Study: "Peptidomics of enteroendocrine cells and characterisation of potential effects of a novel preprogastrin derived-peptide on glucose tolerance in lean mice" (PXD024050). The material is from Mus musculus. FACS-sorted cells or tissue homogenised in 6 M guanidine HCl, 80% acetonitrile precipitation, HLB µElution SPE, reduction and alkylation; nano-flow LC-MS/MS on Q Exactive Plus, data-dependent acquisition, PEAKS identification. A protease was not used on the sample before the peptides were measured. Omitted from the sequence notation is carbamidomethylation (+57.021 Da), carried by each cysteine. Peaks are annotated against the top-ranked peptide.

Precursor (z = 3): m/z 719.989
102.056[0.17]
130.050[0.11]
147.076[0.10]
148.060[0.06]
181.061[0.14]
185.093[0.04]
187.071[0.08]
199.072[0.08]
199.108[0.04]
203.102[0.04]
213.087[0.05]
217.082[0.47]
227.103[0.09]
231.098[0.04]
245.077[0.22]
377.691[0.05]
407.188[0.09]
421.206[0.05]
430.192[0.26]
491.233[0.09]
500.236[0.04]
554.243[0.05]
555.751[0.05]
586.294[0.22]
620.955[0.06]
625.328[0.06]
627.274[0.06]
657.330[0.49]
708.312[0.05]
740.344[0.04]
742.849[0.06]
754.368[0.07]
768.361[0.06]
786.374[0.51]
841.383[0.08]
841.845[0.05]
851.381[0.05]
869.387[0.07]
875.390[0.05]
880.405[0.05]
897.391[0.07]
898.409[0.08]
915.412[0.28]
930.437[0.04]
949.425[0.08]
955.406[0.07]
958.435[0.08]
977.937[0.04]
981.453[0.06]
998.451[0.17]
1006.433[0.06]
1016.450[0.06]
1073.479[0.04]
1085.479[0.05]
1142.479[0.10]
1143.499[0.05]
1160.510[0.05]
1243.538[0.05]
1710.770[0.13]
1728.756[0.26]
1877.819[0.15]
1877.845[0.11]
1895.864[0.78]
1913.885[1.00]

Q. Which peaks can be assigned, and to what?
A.
147.076	y(1) +Q
430.192	y(4) +PEG
586.294	y(5) +R
657.330	y(6) +A
786.374	y(7) +E
915.412	y(8) +E
1016.450	y(9) +T
1073.479	y(10) +G
1160.510	y(11) +S
1913.885	y(17)
245.077	b(2) +DE
627.274	b(5) +PER
740.344	b(6) +I
869.387	b(7) +E
998.451	b(8) +E
1085.479	b(9) +S
1142.479	b(10) +G
1243.538	b(11) +T
1728.756	b(15)
977.937	b(17)++ +PE
1006.433	b(18)++ +G
130.050	y(1)-NH3
187.071	y(2)-NH3
768.361	y(7)-H2O
897.391	y(8)-H2O
1143.499	y(11)-NH3
1895.864	y(17)-H2O
851.381	b(7)-H2O
1710.770	b(15)-H2O
217.082	a(2)
199.108	int EP-CO
203.102	int TE-CO
213.087	int TE-H2O
227.103	int EP
231.098	int TE
625.328	int PERIE
754.368	int PERIEE
102.056	imm(E)

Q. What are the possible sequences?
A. DEPERIEESGTEEARPEGQ
ID confidence: secure

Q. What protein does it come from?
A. SWI/SNF complex subunit SMARCC2 (Smarcc2, Q6PDG5), residues 746 to 764.